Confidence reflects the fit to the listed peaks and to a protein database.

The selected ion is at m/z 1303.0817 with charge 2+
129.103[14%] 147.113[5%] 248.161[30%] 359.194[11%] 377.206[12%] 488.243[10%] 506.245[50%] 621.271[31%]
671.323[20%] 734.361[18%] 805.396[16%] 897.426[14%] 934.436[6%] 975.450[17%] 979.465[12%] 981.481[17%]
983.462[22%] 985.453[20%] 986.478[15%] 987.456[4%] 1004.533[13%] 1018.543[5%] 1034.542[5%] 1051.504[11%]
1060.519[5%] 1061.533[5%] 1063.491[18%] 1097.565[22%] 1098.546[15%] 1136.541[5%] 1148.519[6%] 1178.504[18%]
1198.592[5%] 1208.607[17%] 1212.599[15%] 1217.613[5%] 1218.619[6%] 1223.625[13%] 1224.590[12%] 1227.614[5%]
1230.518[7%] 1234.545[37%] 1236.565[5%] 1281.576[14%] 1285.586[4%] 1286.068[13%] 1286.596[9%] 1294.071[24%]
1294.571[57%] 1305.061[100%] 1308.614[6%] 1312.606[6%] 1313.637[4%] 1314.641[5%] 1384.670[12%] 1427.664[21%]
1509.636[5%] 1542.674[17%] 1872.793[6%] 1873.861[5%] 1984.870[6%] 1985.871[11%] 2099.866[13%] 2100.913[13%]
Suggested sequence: ASNGNARPETVTNDDEEALDEETK - near certain
Mods: none | Chemical formula: C103H165N31O48 | Source protein: RNA-binding protein 25 (RBM25, P49756) | Location: 178-201 | Protein's organism: Homo sapiens | Observed mass: 2604.149 Da
Labelled peaks:
129.103[14%](y1-H2O) 147.113[5%](y1) 248.161[30%](y2) 359.194[11%](y3-H2O) 377.206[12%](y3) 488.243[10%](y4-H2O) 506.245[50%](y4) 621.271[31%](y5)
671.323[20%](b7) 734.361[18%](y6) 805.396[16%](y7) 897.426[14%](b9) 934.436[6%](y8) 975.450[17%](none) 979.465[12%](none) 981.481[17%](none)
983.462[22%](none) 985.453[20%](none) 986.478[15%](none) 987.456[4%](none) 1004.533[13%](none) 1018.543[5%](none) 1034.542[5%](none) 1051.504[11%](none)
1060.519[5%](none) 1061.533[5%](none) 1063.491[18%](y9) 1097.565[22%](none) 1098.546[15%](none) 1136.541[5%](none) 1148.519[6%](none) 1178.504[18%](y10)
1198.592[5%](b12) 1208.607[17%](none) 1212.599[15%](none) 1217.613[5%](none) 1218.619[6%](none) 1223.625[13%](none) 1224.590[12%](none) 1227.614[5%](none)
1230.518[7%](none) 1234.545[37%](none) 1236.565[5%](none) 1281.576[14%](none) 1285.586[4%](none) 1286.068[13%](none) 1286.596[9%](none) 1294.071[24%](prec-H2O^2)
1294.571[57%](prec-NH3^2) 1305.061[100%](none) 1308.614[6%](none) 1312.606[6%](b13) 1313.637[4%](none) 1314.641[5%](none) 1384.670[12%](none) 1427.664[21%](b14)
1509.636[5%](none) 1542.674[17%](b15) 1872.793[6%](none) 1873.861[5%](none) 1984.870[6%](b19) 1985.871[11%](b19 M+1) 2099.866[13%](none) 2100.913[13%](none)

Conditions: This one is from Homo sapiens. The protease used was trypsin. Dissociation method: HCD.